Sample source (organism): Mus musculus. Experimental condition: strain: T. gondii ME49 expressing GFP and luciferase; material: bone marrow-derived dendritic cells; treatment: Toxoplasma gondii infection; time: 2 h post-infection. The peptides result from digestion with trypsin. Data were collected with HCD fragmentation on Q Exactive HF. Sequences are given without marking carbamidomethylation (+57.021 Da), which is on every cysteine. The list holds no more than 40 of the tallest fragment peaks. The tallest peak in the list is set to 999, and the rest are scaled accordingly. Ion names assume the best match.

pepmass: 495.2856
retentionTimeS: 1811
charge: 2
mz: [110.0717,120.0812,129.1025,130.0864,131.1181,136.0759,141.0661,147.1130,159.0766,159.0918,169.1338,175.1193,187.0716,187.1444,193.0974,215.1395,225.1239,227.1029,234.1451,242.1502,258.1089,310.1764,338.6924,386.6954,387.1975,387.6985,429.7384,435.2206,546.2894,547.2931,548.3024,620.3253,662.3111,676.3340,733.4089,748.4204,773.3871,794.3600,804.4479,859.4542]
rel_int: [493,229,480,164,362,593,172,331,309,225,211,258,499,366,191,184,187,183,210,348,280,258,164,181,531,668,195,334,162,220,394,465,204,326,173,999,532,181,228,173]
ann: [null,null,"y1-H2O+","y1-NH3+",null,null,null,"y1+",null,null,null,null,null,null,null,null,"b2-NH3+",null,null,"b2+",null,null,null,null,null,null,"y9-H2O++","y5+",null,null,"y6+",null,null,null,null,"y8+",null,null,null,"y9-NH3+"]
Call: IQSILSSGGK (prob. 90%)
Modifications: none
Molecular formula: C42H76N12O15
Precursor mass error: +1.4 ppm
Matched intensity: 28%
Bonds covered: 4 of 9
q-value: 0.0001
Protein match: Ganglioside GM2 activator (Gm2a, Q60648)
Organism: Mus musculus
Precursor neutral mass: 988.557 Da
Probable co-eluting peptide: GEALSALDSK/2 at m/z 495.76, with 187.0716 -> b2+; 234.1451 -> y2+; 258.1089 -> b3+; 620.3253 -> y6+; 733.4089 -> y7+; 804.4479 -> y8+